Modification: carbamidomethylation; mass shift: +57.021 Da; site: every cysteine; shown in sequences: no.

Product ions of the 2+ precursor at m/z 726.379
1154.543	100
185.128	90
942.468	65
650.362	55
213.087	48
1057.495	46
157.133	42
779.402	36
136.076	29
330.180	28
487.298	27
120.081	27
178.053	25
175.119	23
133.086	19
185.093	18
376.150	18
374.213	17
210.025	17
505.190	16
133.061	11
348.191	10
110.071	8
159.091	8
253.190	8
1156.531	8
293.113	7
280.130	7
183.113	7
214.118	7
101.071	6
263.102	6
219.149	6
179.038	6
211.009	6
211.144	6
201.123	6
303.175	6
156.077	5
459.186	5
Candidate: LALPDYEYLAQR (confidence 99%)
Modifications: none | Chemical formula: C67H102N16O20 | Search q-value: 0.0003 | From protein: Centriolar satellite-associated tubulin polyglutamylase complex regulator 1 (Cstpp1, Q8BHR8) | Species: Mus musculus | Neutral mass: 1450.743 Da
Annotation:
imm(Q)	101.071
imm(Y)	136.076
a(2)+	157.133
y(1)+	175.119
PD-CO internal	185.093
b(2)+	185.128
LP internal	211.144
PD internal	213.087
YE internal	293.113
y(2)+	303.175
YLA internal	348.191
y(3)+	374.213
PDY internal	376.150
y(4)+	487.298
PDYE internal	505.190
y(5)+	650.362
y(6)+	779.402
y(7)+	942.468
y(8)+	1057.495
y(9)+	1154.543

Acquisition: Source organism: Mus musculus. The study examines how loss of the IQ-motif protein IQCN causes sperm head defects and fertilization failure. Calmodulin was immunoprecipitated from testes of wild-type and Iqcn knockout mice (two per group) and co-precipitated proteins were quantified label-free by LC-MS to find calmodulin-binding proteins altered by IQCN loss. The sample: strain: C57BL/6J; material: testis; time: 8 weeks of age; extract: calmodulin immunoprecipitation eluate. Protease used: trypsin. Instrument = Q Exactive HF. Fragments with a clear isotope pattern were recalculated as singly charged ions.